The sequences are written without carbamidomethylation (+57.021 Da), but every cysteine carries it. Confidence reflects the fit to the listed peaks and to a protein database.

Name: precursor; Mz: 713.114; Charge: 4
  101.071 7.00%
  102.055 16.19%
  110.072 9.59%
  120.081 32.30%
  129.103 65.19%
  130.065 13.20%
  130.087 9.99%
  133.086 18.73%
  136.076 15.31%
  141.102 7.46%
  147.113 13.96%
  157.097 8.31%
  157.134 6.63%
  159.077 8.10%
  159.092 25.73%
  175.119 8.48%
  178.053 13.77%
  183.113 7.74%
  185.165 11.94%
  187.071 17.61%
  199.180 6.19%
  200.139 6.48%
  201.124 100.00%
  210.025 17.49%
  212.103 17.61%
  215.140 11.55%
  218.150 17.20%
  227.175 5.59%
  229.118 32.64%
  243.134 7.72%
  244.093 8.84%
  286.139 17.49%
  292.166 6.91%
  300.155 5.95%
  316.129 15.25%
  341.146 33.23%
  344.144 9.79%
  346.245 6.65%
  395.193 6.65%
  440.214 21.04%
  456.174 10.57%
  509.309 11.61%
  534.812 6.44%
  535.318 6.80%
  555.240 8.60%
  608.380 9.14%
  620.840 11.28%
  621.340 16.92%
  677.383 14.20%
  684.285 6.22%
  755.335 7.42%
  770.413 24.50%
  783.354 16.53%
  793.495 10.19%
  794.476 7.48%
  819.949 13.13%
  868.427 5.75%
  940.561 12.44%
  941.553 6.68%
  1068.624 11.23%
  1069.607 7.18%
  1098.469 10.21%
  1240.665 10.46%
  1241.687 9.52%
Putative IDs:
1) DLDPNEVWEIVGELGDGAFGKVYKAK 99%
Mods: none
Molecular formula: C130H197N31O41
Share of listed intensity explained: 81%
Cleavages seen: 18 of 25
Ion assignments: a(2) at 201.124 | y(1)-H2O at 129.103 | PNE internal at 341.146 | b(2) at 229.118 | imm F at 120.081 | imm W at 159.092 | y(15)^2 at 770.413 | LDPN internal at 440.214 | GE internal at 187.071 | PN internal at 212.103 | VGE internal at 286.139 | y(2) at 218.150 | y(12)^2 isotope at 621.340 | b(7) at 783.354 | imm E at 102.055 | imm Y at 136.076 | WE internal at 316.129 | y(13)^2 at 677.383 | y(1) at 147.113 | y(16)^2 at 819.949 | y(8) at 940.561 | y(4) at 509.309 | EI-CO internal at 215.140 | y(12)^2 at 620.840 | y(10) at 1068.624 | DPNE internal at 456.174 | y(12) at 1240.665 | b(9) at 1098.469 | y(7) at 793.495 | y(1)-NH3 at 130.087 | b(3) at 344.144 | y(5) at 608.380 | NE internal at 244.093 | b(5) at 555.240 | VG internal at 157.097 | GE-CO internal at 159.077 | EI internal at 243.134 | PNEVWE internal at 755.335 | YK internal at 292.166 | y(10)^2 isotope at 535.318 | y(3) at 346.245 | y(2)-H2O at 200.139 | y(10)^2 at 534.812 | b(6) at 684.285 | GEL internal at 300.155

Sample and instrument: This sample is of Homo sapiens origin. Conditions of this sample: material: peripheral blood mononuclear cells; treatment: inflammatory stimulation plus dexamethasone; extract: nuclear proteins; method: Q Exactive LC-MS/MS. The digest was prepared with trypsin. The technique used to fragment the peptides was HCD.